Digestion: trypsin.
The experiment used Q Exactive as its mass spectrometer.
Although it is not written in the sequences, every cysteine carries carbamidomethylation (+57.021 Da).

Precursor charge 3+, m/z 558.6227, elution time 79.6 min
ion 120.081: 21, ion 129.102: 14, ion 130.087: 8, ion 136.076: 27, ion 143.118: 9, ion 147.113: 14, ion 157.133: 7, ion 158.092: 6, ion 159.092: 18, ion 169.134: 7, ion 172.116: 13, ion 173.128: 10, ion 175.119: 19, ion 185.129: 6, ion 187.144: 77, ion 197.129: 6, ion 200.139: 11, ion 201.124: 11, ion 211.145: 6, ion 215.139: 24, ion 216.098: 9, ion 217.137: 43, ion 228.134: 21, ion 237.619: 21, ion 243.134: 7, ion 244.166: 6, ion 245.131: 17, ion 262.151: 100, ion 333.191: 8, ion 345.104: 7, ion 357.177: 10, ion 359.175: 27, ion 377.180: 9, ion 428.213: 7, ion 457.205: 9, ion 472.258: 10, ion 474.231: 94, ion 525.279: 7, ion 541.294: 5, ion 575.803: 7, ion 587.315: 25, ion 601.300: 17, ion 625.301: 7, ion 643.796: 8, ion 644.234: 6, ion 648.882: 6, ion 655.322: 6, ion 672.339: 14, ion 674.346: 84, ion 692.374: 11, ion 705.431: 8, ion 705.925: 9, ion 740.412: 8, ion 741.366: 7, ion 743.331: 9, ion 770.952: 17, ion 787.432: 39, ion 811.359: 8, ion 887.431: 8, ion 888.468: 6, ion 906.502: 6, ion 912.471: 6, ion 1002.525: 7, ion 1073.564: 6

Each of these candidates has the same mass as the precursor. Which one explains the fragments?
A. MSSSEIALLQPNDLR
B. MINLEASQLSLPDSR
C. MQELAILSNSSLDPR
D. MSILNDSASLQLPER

Answer B: MINLEASQLSLPDSR. Counting the matched b and y ions gives 1 for A, 16 for B, 3 for C and 1 for D.

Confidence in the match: 0.99
Matched peaks:
158.092 → y1-NH3
173.128 → internal LS-CO
175.119 → y1
200.139 → internal IN-CO
201.124 → internal LS
211.145 → internal LP
215.139 → internal LE-CO
216.098 → internal SQ
217.137 → a2
228.134 → internal IN
237.619 → y4^2
243.134 → internal LE
245.131 → b2
262.151 → y2
357.177 → internal NLE
359.175 → b3
377.180 → y3
428.213 → internal NLEA
457.205 → y4-NH3
472.258 → b4
474.231 → y4
587.315 → y5
601.300 → b5
672.339 → b6
674.346 → y6
741.366 → b7-H2O
787.432 → y7
887.431 → b8
1002.525 → y9
1073.564 → y10